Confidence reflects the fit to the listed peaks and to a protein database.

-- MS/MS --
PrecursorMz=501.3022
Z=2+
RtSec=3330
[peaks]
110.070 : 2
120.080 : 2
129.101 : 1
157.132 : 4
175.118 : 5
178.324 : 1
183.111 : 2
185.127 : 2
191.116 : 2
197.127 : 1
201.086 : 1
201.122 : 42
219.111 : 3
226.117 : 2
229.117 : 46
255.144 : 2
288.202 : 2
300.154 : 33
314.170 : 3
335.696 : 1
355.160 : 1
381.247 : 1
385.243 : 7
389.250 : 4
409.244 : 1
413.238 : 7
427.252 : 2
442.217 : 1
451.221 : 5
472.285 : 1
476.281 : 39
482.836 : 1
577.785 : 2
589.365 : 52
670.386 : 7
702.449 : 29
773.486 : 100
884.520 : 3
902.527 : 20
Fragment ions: 175.118 -> y1 +R | 288.202 -> y2 +L | 389.250 -> y3 +T | 476.281 -> y4 +S | 589.365 -> y5 +I | 702.449 -> y6 +L | 773.486 -> y7 +A | 902.527 -> y8 +E | 229.117 -> b2 +VE | 300.154 -> b3 +A | 413.238 -> b4 +L | 884.520 -> y8-H2O | 201.122 -> a2 | 385.243 -> a4 | 157.132 -> internal-AL-CO | 185.127 -> internal-AL | 201.086 -> internal-EA | 314.170 -> internal-EAL | 427.252 -> internal-EALI
Putative peptide: VEALISTLR (prob. 0.99)
Modified residues: none
Formula: C44H80N12O14
Calculated mass: 1000.5917 Da
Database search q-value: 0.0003
Precursor neutral mass: 1000.590 Da
Order not shown by the fragments: none

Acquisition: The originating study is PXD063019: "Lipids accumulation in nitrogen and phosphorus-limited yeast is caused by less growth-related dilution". Organisms in this study: Yarrowia lipolytica and Rhodotorula toruloides. Enzymatic digestion was performed using trypsin. Precursor fragmentation: HCD.